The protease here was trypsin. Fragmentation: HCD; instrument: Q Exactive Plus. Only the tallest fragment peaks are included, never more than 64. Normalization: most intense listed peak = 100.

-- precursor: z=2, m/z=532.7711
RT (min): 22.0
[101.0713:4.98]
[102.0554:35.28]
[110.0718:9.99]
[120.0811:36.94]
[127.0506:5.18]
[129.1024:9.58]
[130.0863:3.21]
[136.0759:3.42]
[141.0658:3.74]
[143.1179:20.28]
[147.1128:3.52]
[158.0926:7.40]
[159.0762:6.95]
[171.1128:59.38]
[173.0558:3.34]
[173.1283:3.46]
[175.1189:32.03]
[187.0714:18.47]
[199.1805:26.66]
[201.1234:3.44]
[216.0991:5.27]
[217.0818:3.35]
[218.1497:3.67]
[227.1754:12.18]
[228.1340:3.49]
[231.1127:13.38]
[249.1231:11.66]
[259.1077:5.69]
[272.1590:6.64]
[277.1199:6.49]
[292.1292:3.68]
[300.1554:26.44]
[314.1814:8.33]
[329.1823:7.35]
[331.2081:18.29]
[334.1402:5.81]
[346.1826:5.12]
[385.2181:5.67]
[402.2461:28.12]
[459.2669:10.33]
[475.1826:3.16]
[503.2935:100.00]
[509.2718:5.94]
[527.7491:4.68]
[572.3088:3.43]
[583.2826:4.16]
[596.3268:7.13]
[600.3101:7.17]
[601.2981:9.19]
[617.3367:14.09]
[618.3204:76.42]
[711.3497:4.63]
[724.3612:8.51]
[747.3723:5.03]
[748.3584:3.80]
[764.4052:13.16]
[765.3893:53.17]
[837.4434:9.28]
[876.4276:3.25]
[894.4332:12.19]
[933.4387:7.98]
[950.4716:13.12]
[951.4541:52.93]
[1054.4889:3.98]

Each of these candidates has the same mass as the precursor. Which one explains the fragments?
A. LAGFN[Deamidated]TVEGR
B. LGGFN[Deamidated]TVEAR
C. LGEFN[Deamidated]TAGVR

The answer is LGEFN[Deamidated]TAGVR, option C.

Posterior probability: 0.99
Labelled peaks: 175.1189: y1 | 331.2081: y3 | 402.2461: y4 | 503.2935: y5 | 618.3204: y6 | 765.3893: y7 | 894.4332: y8 | 951.4541: y9 | 171.1128: b2 | 300.1554: b3 | 158.0926: y1-NH3 | 314.1814: y3-NH3 | 385.2181: y4-NH3 | 600.3101: y6-H2O | 601.2981: y6-NH3 | 747.3723: y7-H2O | 748.3584: y7-NH3 | 876.4276: y8-H2O | 933.4387: y9-H2O | 143.1179: a2 | 272.1590: a3 | 159.0762: internal GE-CO | 187.0714: internal GE | 217.0818: internal N[Deamidated]T | 228.1340: internal AGV | 249.1231: internal EF-CO | 259.1077: internal EF-H2O | 277.1199: internal EF | 329.1823: internal TAGV | 334.1402: internal GEF | 102.0554: immonium E | 120.0811: immonium F